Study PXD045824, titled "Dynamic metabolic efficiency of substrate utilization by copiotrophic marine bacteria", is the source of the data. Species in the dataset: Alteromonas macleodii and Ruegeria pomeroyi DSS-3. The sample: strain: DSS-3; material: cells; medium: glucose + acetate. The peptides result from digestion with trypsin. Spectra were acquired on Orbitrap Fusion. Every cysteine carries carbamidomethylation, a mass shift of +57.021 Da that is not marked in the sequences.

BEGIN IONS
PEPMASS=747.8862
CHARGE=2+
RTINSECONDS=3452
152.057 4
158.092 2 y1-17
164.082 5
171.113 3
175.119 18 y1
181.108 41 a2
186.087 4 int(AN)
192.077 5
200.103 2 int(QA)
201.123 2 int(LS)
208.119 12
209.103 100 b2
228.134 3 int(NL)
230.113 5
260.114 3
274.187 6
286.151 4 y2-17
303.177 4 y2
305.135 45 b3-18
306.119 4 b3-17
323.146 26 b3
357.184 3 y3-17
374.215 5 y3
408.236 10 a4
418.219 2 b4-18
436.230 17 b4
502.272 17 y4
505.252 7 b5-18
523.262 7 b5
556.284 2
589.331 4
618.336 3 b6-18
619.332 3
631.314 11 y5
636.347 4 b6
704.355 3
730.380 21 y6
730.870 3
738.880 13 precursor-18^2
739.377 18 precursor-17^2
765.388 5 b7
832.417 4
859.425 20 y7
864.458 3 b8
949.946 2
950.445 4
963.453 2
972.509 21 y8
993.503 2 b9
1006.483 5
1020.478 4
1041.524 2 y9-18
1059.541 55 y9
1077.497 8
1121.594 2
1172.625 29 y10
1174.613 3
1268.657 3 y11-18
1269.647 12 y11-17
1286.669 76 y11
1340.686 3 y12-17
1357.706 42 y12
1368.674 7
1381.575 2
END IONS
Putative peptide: HANLSLEVEQAQR
Confidence: 0.99
Other contenders: none
Modifications: none
Calculated monoisotopic mass: 1493.7587 Da
Precursor mass error: -0.5 ppm
Intensity explained: 87%
Measured neutral mass: 1493.758 Da
Stretches of unproven order: none